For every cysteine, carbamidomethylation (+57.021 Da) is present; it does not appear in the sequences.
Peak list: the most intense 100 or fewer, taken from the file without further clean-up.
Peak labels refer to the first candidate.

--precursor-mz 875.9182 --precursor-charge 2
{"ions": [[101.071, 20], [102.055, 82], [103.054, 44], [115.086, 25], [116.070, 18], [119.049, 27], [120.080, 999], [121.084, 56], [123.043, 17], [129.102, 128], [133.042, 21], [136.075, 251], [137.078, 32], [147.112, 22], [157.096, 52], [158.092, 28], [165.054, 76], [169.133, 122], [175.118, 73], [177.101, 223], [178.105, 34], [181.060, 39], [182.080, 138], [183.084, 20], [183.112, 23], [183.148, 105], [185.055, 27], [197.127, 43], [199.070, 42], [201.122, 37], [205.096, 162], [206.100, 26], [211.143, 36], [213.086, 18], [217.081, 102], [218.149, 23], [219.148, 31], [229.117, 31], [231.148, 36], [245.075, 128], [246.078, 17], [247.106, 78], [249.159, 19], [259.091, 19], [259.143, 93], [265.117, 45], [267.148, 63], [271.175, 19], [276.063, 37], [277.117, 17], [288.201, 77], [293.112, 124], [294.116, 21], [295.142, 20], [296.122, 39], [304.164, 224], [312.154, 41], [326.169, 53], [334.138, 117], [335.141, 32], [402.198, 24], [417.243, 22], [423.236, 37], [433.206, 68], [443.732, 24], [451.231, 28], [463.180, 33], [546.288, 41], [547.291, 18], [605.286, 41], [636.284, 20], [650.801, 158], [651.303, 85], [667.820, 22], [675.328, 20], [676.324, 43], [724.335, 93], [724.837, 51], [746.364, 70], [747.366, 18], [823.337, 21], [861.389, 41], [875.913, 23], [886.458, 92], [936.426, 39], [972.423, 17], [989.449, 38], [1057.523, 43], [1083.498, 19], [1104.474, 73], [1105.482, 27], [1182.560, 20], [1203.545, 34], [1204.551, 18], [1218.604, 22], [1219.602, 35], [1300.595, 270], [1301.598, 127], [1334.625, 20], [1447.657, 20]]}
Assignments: 101.071 (imm. Q); 102.055 (imm. E); 120.080 (imm. F); 121.084 (imm. F M+1); 129.102 (a2); 157.096 (b2); 158.092 (y1-17); 169.133 (PV-28 internal); 175.118 (y1); 197.127 (PV internal); 259.091 (EE internal); 267.148 (FF-28 internal); 271.175 (y2-17); 288.201 (y2); 295.142 (FF internal); 304.164 (b3); 312.154 (PVD internal); 417.243 (y3); 423.236 (a4); 451.231 (b4); 546.288 (y4); 547.291 (y4 M+1); 650.801 (y11^2+); 651.303 (y11^2+ M+1); 675.328 (y5); 724.335 (y12^2+); 724.837 (y12^2+ M+1); 746.364 (y6); 747.366 (y6 M+1); 861.389 (y7); 875.913 (p^2+); 972.423 (y8-17); 989.449 (y8); 1104.474 (y9); 1105.482 (y9 M+1); 1203.545 (y10); 1204.551 (y10 M+1); 1300.595 (y11); 1301.598 (y11 M+1); 1447.657 (y12)
Peptide: GVFFPVDQDAEEELR 99%
Elemental formula: C78H115N19O27
Calculated mass: 1749.8210 Da
Precursor error: +0.5 ppm
Measured neutral mass: 1749.822 Da

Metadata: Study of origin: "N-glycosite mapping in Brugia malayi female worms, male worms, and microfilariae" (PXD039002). Organism: Brugia malayi. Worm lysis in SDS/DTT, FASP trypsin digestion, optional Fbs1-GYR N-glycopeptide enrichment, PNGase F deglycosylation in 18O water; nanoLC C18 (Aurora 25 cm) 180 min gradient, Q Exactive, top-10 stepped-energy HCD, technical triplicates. The sample: material: microfilariae; time: microfilariae; treatment: PNGase F deglycosylation in 18O water; extract: total tryptic peptides (no enrichment). Enzymatic digestion was performed using trypsin. Setup: Q Exactive, HCD.